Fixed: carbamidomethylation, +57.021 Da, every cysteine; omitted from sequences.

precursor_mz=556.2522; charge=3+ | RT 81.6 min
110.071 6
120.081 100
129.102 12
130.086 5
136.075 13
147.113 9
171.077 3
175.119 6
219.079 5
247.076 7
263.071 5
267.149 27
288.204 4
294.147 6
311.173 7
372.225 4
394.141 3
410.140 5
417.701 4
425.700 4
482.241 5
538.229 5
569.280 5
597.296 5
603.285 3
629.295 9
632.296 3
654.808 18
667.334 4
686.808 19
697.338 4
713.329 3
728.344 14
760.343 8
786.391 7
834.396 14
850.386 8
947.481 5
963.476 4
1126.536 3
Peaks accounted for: 147.113 [y1 +K], 482.241 [y4 +GFM], 569.280 [y5 +S], 697.338 [y6 +Q], 834.396 [y7 +H], 417.701 [y7++], 947.481 [y8 +L], 629.295 [y10++ +M[+15.9949]Y], 686.808 [y11++ +D], 760.343 [y12++ +F], 129.102 [y1-H2O], 130.086 [y1-NH3], 597.296 [y10-CH4SO++], 654.808 [y11-CH4SO++], 728.344 [y12-CH4SO++], 267.149 [a2], 263.071 [int(DM[+15.9949])], 410.140 [int(FDM[+15.9949])], 110.071 [imm(H)], 120.081 [imm(F)], 136.075 [imm(Y)]
Rank 1: FFDM[+15.9949]YLHQSGFMK
Conf.: 60%
Other contenders: FFDMYLHQSGFM[+15.9949]K 35%
Positional isomers that this scan does not fully resolve.
Source protein: Rhoptry neck protein RON5 (RON5, S8ERS3)
Protein's organism: Toxoplasma gondii

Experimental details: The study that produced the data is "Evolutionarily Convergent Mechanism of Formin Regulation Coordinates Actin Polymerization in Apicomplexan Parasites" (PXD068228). Species sampled: Toxoplasma gondii ME49. The study asks how formin 1 (FRM1) in Toxoplasma gondii is positioned at the parasite apex and regulated during the switch from intracellular replication to motility. Proteins bound to beads, likely co-purifying with FRM1, were identified by mass spectrometry; this revealed a complex with a protein methyltransferase. Conditions of this sample: strain: ME49; extract: in-gel tryptic digest. Peptides were produced with trypsin as the protease. Tandem mass spectra were obtained on Orbitrap Eclipse.